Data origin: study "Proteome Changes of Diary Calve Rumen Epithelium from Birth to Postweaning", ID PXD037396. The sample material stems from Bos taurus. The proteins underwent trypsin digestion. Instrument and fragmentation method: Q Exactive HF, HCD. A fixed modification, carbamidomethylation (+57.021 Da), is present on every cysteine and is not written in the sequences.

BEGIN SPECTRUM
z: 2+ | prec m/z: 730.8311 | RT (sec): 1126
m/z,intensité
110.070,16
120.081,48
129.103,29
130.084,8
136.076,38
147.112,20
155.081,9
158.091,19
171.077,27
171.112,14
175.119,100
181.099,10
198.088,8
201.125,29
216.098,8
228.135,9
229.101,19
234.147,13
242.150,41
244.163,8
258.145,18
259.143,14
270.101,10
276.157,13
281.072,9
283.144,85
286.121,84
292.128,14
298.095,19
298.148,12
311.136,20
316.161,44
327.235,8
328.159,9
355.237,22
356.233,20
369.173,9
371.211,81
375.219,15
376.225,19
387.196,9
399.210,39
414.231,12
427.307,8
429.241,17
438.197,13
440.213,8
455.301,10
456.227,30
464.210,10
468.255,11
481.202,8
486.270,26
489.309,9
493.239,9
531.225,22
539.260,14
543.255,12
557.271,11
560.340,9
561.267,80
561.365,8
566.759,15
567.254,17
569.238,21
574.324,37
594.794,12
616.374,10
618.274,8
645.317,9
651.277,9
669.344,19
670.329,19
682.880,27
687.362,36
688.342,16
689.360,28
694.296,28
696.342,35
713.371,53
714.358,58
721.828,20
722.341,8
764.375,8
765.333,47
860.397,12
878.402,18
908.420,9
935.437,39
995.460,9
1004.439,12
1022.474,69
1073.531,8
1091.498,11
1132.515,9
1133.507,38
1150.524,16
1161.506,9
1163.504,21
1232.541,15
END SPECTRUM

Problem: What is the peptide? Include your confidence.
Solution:
1) FYQSGLAYCHSK (99%)

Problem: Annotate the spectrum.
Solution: Imm-H = 110.070 | Imm-F = 120.081 | y1-H2O = 129.103 | y1-NH3 = 130.084 | Imm-Y = 136.076 | y1 = 147.112 | y2 = 234.147 | internal GLA = 242.150 | internal SGL = 258.145 | a2 = 283.144 | b2 = 311.136 | y3 = 371.211 | y4 = 531.225 | y10-H2O++ = 566.759 | y10-NH3++ = 567.254 | y5 = 694.296 | b6 = 696.342 | precursor-H2O++ = 721.828 | y6 = 765.333 | y7-H2O = 860.397 | y7 = 878.402 | y8 = 935.437 | y9 = 1022.474 | y10-H2O = 1132.515 | y10-NH3 = 1133.507 | y10 = 1150.524

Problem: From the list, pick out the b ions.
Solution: b2 and b6.

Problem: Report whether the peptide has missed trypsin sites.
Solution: None were missed.

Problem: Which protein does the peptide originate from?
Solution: NADP-retinol dehydrogenase (RDH11, A0AAA9T8I6), residues 312 to 323.

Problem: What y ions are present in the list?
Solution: y1, y2, y3, y4, y5, y6, y7, y8, y9 and y10.